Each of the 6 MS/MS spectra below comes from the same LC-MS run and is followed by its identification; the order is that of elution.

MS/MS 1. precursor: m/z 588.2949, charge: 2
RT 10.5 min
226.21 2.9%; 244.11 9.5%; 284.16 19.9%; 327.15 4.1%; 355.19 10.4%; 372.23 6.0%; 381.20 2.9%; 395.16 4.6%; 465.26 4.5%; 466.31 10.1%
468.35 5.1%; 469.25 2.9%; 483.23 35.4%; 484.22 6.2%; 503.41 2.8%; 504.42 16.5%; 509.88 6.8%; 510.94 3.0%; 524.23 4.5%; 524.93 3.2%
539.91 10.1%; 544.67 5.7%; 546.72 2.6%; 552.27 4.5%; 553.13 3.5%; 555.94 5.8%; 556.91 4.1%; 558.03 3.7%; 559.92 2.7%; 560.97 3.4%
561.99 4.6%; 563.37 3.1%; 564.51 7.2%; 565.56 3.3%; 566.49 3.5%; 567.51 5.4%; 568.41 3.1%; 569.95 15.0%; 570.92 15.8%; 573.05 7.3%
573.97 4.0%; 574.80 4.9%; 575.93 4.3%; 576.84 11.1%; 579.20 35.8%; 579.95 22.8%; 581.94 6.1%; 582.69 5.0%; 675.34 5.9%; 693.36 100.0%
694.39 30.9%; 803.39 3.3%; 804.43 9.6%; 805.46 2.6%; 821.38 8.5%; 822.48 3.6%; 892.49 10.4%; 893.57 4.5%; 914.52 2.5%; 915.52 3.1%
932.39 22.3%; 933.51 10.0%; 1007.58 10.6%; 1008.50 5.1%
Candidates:
1) PADAQPQSHPK, probability 0.99
Explained intensity: 66%; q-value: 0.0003
Interpreted peaks:
226.21 2.9% y2-H2O; 244.11 9.5% y2; 284.16 19.9% b3; 327.15 4.1% a4; 355.19 10.4% b4; 372.23 6.0% n/a; 381.20 2.9% y3; 395.16 4.6% n/a; 465.26 4.5% b5-H2O; 466.31 10.1% n/a
468.35 5.1% y4; 469.25 2.9% n/a; 483.23 35.4% b5; 484.22 6.2% b5 isotope; 503.41 2.8% n/a; 504.42 16.5% y9²⁺; 509.88 6.8% n/a; 510.94 3.0% n/a; 524.23 4.5% n/a; 524.93 3.2% n/a
539.91 10.1% y10²⁺; 544.67 5.7% n/a; 546.72 2.6% n/a; 552.27 4.5% a6; 553.13 3.5% n/a; 555.94 5.8% n/a; 556.91 4.1% n/a; 558.03 3.7% n/a; 559.92 2.7% n/a; 560.97 3.4% n/a
561.99 4.6% n/a; 563.37 3.1% n/a; 564.51 7.2% n/a; 565.56 3.3% n/a; 566.49 3.5% n/a; 567.51 5.4% n/a; 568.41 3.1% n/a; 569.95 15.0% n/a; 570.92 15.8% n/a; 573.05 7.3% n/a
573.97 4.0% n/a; 574.80 4.9% n/a; 575.93 4.3% n/a; 576.84 11.1% n/a; 579.20 35.8% precursor-H2O²⁺; 579.95 22.8% n/a; 581.94 6.1% n/a; 582.69 5.0% n/a; 675.34 5.9% y6-H2O; 693.36 100.0% y6
694.39 30.9% y6 isotope; 803.39 3.3% y7-H2O; 804.43 9.6% y7-NH3; 805.46 2.6% y7-NH3 isotope; 821.38 8.5% y7; 822.48 3.6% y7 isotope; 892.49 10.4% y8; 893.57 4.5% y8 isotope; 914.52 2.5% n/a; 915.52 3.1% n/a
932.39 22.3% b9; 933.51 10.0% b9 isotope; 1007.58 10.6% y9; 1008.50 5.1% y9 isotope

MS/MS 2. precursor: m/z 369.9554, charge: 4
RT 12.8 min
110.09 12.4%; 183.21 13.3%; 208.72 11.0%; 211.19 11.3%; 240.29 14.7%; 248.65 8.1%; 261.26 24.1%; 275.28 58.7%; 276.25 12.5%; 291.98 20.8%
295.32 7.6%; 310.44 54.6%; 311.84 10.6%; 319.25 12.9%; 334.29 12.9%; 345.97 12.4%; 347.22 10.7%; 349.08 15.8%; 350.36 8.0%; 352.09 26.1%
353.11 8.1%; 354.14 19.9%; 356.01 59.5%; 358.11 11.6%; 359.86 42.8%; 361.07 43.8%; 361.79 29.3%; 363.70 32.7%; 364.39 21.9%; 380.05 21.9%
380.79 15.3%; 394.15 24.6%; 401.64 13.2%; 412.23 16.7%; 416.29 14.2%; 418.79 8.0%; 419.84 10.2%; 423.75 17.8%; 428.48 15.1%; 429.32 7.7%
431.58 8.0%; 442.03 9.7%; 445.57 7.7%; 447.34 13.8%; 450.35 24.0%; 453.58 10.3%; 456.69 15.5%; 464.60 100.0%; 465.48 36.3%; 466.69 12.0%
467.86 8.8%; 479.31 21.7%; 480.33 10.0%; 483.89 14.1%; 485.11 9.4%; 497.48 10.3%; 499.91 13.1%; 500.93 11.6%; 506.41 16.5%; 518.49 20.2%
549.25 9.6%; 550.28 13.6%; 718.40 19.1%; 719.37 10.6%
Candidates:
1) HHHHPLPAAGFKK, probability 0.99
Explained intensity: 32%; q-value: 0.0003
Interpreted peaks:
110.09 12.4% imm(H); 183.21 13.3% n/a; 208.72 11.0% n/a; 211.19 11.3% n/a; 240.29 14.7% n/a; 248.65 8.1% n/a; 261.26 24.1% n/a; 275.28 58.7% y2; 276.25 12.5% n/a; 291.98 20.8% n/a
295.32 7.6% n/a; 310.44 54.6% n/a; 311.84 10.6% n/a; 319.25 12.9% n/a; 334.29 12.9% n/a; 345.97 12.4% n/a; 347.22 10.7% n/a; 349.08 15.8% n/a; 350.36 8.0% n/a; 352.09 26.1% n/a
353.11 8.1% n/a; 354.14 19.9% n/a; 356.01 59.5% y10³⁺; 358.11 11.6% n/a; 359.86 42.8% y7²⁺; 361.07 43.8% n/a; 361.79 29.3% n/a; 363.70 32.7% n/a; 364.39 21.9% n/a; 380.05 21.9% n/a
380.79 15.3% n/a; 394.15 24.6% n/a; 401.64 13.2% n/a; 412.23 16.7% b3; 416.29 14.2% y8²⁺; 418.79 8.0% n/a; 419.84 10.2% n/a; 423.75 17.8% n/a; 428.48 15.1% n/a; 429.32 7.7% n/a
431.58 8.0% n/a; 442.03 9.7% n/a; 445.57 7.7% n/a; 447.34 13.8% n/a; 450.35 24.0% n/a; 453.58 10.3% n/a; 456.69 15.5% n/a; 464.60 100.0% b8²⁺ or y9²⁺; 465.48 36.3% n/a; 466.69 12.0% n/a
467.86 8.8% n/a; 479.31 21.7% y4; 480.33 10.0% n/a; 483.89 14.1% n/a; 485.11 9.4% n/a; 497.48 10.3% n/a; 499.91 13.1% b9²⁺; 500.93 11.6% n/a; 506.41 16.5% n/a; 518.49 20.2% n/a
549.25 9.6% b4; 550.28 13.6% y5; 718.40 19.1% y7; 719.37 10.6% y7 isotope

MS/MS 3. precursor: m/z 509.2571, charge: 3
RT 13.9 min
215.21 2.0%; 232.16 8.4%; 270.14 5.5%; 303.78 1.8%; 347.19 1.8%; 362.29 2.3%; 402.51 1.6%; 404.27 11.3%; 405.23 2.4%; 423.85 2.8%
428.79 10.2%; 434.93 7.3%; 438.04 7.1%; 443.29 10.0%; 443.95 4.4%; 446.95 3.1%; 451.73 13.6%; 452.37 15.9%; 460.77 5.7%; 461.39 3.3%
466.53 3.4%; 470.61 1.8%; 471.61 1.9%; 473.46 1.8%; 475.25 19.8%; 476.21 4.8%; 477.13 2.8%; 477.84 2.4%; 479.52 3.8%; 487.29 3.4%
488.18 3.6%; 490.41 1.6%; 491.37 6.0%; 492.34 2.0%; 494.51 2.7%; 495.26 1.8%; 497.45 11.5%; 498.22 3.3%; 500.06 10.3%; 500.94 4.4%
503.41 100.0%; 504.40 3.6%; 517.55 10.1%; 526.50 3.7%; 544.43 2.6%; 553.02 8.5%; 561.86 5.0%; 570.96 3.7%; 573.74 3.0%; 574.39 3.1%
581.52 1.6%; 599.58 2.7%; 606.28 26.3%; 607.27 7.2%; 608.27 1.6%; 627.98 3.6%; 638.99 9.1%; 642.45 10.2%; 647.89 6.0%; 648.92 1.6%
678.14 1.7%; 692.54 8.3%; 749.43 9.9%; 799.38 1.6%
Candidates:
1) EIHKAQNVMAGN[Deamidated]GR, probability 0.99
Explained intensity: 55%; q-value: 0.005
Interpreted peaks:
215.21 2.0% n/a; 232.16 8.4% y2; 270.14 5.5% n/a; 303.78 1.8% n/a; 347.19 1.8% n/a; 362.29 2.3% b3-H2O; 402.51 1.6% n/a; 404.27 11.3% y4; 405.23 2.4% y4 isotope; 423.85 2.8% n/a
428.79 10.2% y12³⁺; 434.93 7.3% n/a; 438.04 7.1% n/a; 443.29 10.0% n/a; 443.95 4.4% n/a; 446.95 3.1% n/a; 451.73 13.6% n/a; 452.37 15.9% n/a; 460.77 5.7% n/a; 461.39 3.3% n/a
466.53 3.4% n/a; 470.61 1.8% n/a; 471.61 1.9% n/a; 473.46 1.8% n/a; 475.25 19.8% y5; 476.21 4.8% y5 isotope; 477.13 2.8% n/a; 477.84 2.4% n/a; 479.52 3.8% n/a; 487.29 3.4% n/a
488.18 3.6% n/a; 490.41 1.6% n/a; 491.37 6.0% n/a; 492.34 2.0% n/a; 494.51 2.7% n/a; 495.26 1.8% n/a; 497.45 11.5% n/a; 498.22 3.3% n/a; 500.06 10.3% n/a; 500.94 4.4% n/a
503.41 100.0% precursor-H2O³⁺; 504.40 3.6% n/a; 517.55 10.1% b9-H2O²⁺; 526.50 3.7% b9²⁺; 544.43 2.6% n/a; 553.02 8.5% b10-H2O²⁺; 561.86 5.0% b10²⁺; 570.96 3.7% n/a; 573.74 3.0% n/a; 574.39 3.1% n/a
581.52 1.6% n/a; 599.58 2.7% n/a; 606.28 26.3% y6; 607.27 7.2% y6 isotope; 608.27 1.6% n/a; 627.98 3.6% n/a; 638.99 9.1% b12-H2O²⁺; 642.45 10.2% y12²⁺; 647.89 6.0% b12²⁺; 648.92 1.6% n/a
678.14 1.7% n/a; 692.54 8.3% n/a; 749.43 9.9% n/a; 799.38 1.6% n/a

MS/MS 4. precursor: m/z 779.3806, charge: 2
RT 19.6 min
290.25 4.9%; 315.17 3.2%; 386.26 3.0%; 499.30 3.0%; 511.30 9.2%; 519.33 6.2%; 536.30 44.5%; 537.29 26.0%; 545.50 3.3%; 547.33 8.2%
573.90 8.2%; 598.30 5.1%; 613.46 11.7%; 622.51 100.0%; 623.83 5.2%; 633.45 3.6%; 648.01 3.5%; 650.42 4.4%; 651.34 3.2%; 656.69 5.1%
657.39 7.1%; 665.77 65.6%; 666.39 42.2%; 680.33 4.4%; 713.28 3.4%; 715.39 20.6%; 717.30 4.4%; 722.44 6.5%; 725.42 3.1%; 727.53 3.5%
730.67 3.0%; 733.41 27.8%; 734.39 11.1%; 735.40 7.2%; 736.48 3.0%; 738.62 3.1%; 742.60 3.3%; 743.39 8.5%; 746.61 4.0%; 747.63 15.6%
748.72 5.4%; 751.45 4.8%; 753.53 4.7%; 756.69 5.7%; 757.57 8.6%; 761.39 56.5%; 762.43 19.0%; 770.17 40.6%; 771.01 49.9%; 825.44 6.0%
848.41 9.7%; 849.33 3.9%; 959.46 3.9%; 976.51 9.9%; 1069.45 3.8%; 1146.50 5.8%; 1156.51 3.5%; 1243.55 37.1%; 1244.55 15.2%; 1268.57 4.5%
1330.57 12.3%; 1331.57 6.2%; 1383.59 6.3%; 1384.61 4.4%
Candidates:
1) NISPGLQN[Deamidated]GEKEDR, probability 0.98
Explained intensity: 58%; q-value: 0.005
Interpreted peaks:
290.25 4.9% y2; 315.17 3.2% b3; 386.26 3.0% n/a; 499.30 3.0% n/a; 511.30 9.2% n/a; 519.33 6.2% n/a; 536.30 44.5% y9-H2O²⁺; 537.29 26.0% n/a; 545.50 3.3% y9²⁺; 547.33 8.2% y4
573.90 8.2% y10²⁺; 598.30 5.1% n/a; 613.46 11.7% y11-H2O²⁺; 622.51 100.0% y11²⁺; 623.83 5.2% n/a; 633.45 3.6% n/a; 648.01 3.5% n/a; 650.42 4.4% n/a; 651.34 3.2% n/a; 656.69 5.1% n/a
657.39 7.1% n/a; 665.77 65.6% y12²⁺; 666.39 42.2% n/a; 680.33 4.4% n/a; 713.28 3.4% n/a; 715.39 20.6% y6-H2O; 717.30 4.4% n/a; 722.44 6.5% y13²⁺; 725.42 3.1% n/a; 727.53 3.5% n/a
730.67 3.0% n/a; 733.41 27.8% y6; 734.39 11.1% y6 isotope; 735.40 7.2% n/a; 736.48 3.0% n/a; 738.62 3.1% n/a; 742.60 3.3% n/a; 743.39 8.5% n/a; 746.61 4.0% n/a; 747.63 15.6% n/a
748.72 5.4% n/a; 751.45 4.8% n/a; 753.53 4.7% n/a; 756.69 5.7% n/a; 757.57 8.6% n/a; 761.39 56.5% n/a; 762.43 19.0% n/a; 770.17 40.6% precursor-H2O²⁺; 771.01 49.9% n/a; 825.44 6.0% b8
848.41 9.7% y7; 849.33 3.9% y7 isotope; 959.46 3.9% y8-NH3; 976.51 9.9% y8; 1069.45 3.8% n/a; 1146.50 5.8% y10; 1156.51 3.5% n/a; 1243.55 37.1% y11; 1244.55 15.2% y11 isotope; 1268.57 4.5% b12
1330.57 12.3% y12; 1331.57 6.2% y12 isotope; 1383.59 6.3% b13; 1384.61 4.4% b13 isotope

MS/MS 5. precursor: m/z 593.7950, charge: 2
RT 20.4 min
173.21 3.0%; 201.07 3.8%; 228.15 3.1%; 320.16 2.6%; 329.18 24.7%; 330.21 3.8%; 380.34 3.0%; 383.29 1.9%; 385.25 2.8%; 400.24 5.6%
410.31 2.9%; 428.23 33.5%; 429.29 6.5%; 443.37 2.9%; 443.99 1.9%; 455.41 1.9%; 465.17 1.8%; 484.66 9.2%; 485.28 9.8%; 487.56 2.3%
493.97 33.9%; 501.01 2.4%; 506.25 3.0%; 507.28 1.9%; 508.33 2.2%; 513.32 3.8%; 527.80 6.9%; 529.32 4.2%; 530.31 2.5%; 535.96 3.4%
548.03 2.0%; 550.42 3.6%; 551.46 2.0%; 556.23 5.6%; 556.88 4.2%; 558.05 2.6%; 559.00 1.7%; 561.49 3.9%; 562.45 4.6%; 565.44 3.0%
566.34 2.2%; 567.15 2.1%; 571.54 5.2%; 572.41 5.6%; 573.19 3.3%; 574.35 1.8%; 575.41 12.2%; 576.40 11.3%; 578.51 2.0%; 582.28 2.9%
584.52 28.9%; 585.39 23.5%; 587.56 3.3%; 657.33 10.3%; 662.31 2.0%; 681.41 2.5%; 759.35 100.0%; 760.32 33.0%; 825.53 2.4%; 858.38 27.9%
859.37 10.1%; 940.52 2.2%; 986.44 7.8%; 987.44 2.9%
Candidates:
1) SLQVPRSGDGGGG, probability 0.99
Explained intensity: 65%; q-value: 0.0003
Interpreted peaks:
173.21 3.0% a2; 201.07 3.8% b2; 228.15 3.1% n/a; 320.16 2.6% n/a; 329.18 24.7% b3; 330.21 3.8% n/a; 380.34 3.0% n/a; 383.29 1.9% n/a; 385.25 2.8% n/a; 400.24 5.6% a4
410.31 2.9% b4-H2O; 428.23 33.5% b4; 429.29 6.5% b4 isotope; 443.37 2.9% n/a; 443.99 1.9% n/a; 455.41 1.9% n/a; 465.17 1.8% n/a; 484.66 9.2% y11-H2O²⁺; 485.28 9.8% n/a; 487.56 2.3% n/a
493.97 33.9% y11²⁺; 501.01 2.4% n/a; 506.25 3.0% y7; 507.28 1.9% n/a; 508.33 2.2% b5-NH3; 513.32 3.8% n/a; 527.80 6.9% n/a; 529.32 4.2% n/a; 530.31 2.5% n/a; 535.96 3.4% n/a
548.03 2.0% n/a; 550.42 3.6% n/a; 551.46 2.0% n/a; 556.23 5.6% n/a; 556.88 4.2% n/a; 558.05 2.6% n/a; 559.00 1.7% n/a; 561.49 3.9% n/a; 562.45 4.6% n/a; 565.44 3.0% n/a
566.34 2.2% n/a; 567.15 2.1% n/a; 571.54 5.2% n/a; 572.41 5.6% n/a; 573.19 3.3% n/a; 574.35 1.8% n/a; 575.41 12.2% n/a; 576.40 11.3% n/a; 578.51 2.0% n/a; 582.28 2.9% n/a
584.52 28.9% precursor-H2O²⁺; 585.39 23.5% n/a; 587.56 3.3% n/a; 657.33 10.3% n/a; 662.31 2.0% n/a; 681.41 2.5% b6; 759.35 100.0% y9; 760.32 33.0% y9 isotope; 825.53 2.4% b8; 858.38 27.9% y10
859.37 10.1% y10 isotope; 940.52 2.2% b9; 986.44 7.8% y11; 987.44 2.9% y11 isotope

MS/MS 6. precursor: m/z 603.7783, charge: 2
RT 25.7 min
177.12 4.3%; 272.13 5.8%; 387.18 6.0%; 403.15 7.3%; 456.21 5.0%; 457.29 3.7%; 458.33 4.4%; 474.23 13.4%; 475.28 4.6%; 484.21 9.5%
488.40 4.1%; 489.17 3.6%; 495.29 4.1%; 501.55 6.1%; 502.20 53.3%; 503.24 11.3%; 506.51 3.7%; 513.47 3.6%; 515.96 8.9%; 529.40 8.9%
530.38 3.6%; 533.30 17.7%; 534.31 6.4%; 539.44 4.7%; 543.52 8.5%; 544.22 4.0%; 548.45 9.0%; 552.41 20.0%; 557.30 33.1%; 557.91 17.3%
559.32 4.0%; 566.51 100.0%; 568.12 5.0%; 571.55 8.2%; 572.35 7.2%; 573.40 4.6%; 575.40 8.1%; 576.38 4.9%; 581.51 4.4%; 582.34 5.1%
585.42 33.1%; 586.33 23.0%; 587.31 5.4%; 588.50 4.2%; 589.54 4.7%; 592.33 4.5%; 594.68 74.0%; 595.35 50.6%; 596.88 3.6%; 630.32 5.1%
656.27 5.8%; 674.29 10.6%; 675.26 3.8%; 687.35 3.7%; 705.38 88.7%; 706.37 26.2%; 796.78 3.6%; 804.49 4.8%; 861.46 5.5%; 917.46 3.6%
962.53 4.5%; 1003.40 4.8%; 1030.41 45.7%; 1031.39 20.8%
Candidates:
1) DDDGVTAKDLTG, probability 0.99
Explained intensity: 60%; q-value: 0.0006
Interpreted peaks:
177.12 4.3% y2; 272.13 5.8% y3-H2O; 387.18 6.0% y4-H2O; 403.15 7.3% b4; 456.21 5.0% n/a; 457.29 3.7% n/a; 458.33 4.4% n/a; 474.23 13.4% a5; 475.28 4.6% n/a; 484.21 9.5% b5-H2O
488.40 4.1% n/a; 489.17 3.6% n/a; 495.29 4.1% n/a; 501.55 6.1% n/a; 502.20 53.3% b5; 503.24 11.3% b5 isotope; 506.51 3.7% n/a; 513.47 3.6% n/a; 515.96 8.9% b10²⁺; 529.40 8.9% n/a
530.38 3.6% n/a; 533.30 17.7% y5; 534.31 6.4% y5 isotope; 539.44 4.7% n/a; 543.52 8.5% n/a; 544.22 4.0% n/a; 548.45 9.0% n/a; 552.41 20.0% n/a; 557.30 33.1% n/a; 557.91 17.3% n/a
559.32 4.0% n/a; 566.51 100.0% b11²⁺; 568.12 5.0% n/a; 571.55 8.2% n/a; 572.35 7.2% n/a; 573.40 4.6% n/a; 575.40 8.1% n/a; 576.38 4.9% n/a; 581.51 4.4% n/a; 582.34 5.1% n/a
585.42 33.1% n/a; 586.33 23.0% n/a; 587.31 5.4% n/a; 588.50 4.2% n/a; 589.54 4.7% n/a; 592.33 4.5% n/a; 594.68 74.0% precursor-H2O²⁺; 595.35 50.6% n/a; 596.88 3.6% n/a; 630.32 5.1% n/a
656.27 5.8% b7-H2O; 674.29 10.6% b7; 675.26 3.8% b7 isotope; 687.35 3.7% y7-H2O; 705.38 88.7% y7; 706.37 26.2% y7 isotope; 796.78 3.6% n/a; 804.49 4.8% y8; 861.46 5.5% y9; 917.46 3.6% b9
962.53 4.5% n/a; 1003.40 4.8% n/a; 1030.41 45.7% b10; 1031.39 20.8% b10 isotope

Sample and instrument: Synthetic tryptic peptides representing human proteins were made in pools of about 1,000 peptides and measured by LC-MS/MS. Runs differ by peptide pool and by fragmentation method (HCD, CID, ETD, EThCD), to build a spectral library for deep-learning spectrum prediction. The measurements used Orbitrap Fusion ETD as the mass spectrometer and CID for fragmentation. Low-resolution MS/MS; allow 0.5 m/z on fragment masses. These are synthetic peptides, not a digest.